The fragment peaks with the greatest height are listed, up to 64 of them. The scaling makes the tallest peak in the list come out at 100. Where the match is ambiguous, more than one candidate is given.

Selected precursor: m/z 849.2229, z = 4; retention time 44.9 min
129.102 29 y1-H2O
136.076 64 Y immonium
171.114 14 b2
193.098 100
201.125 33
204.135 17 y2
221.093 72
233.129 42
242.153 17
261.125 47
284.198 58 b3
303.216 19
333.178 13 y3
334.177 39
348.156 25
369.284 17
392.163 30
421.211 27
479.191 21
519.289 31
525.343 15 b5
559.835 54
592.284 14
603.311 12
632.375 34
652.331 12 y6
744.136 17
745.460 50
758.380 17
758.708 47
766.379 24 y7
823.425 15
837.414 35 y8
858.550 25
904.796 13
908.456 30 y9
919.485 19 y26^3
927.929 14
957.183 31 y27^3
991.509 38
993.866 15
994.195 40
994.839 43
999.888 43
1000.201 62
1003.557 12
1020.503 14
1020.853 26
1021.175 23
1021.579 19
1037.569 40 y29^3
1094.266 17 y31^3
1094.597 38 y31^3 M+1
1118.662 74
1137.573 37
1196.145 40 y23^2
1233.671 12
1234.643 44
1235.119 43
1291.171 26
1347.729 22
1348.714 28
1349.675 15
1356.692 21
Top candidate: LGIIQIVEHPALDAARKGFLETLAANGYVEGK (prob. 0.90)
Precursor error: +5.0 ppm; Explained intensity: 25%; Bonds covered: 12 of 31; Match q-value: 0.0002; Protein: Putative ABC transport system substrate-binding protein (SAMN02745219_02680, A0A1M6JRJ3); Precursor neutral mass: 3392.862 Da

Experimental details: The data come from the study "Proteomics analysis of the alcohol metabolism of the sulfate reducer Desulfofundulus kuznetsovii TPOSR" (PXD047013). The analysed material came from Desulfofundulus sp. TPOSR. Sample conditions: strain: TPOSR (DSM 110707); genome: GCF_011393055.1; material: cells; treatment: lactate (20 mM) as electron donor; time: mid-exponential phase. Proteolytic enzyme: trypsin. Data were collected with HCD fragmentation on Orbitrap Exploris 480.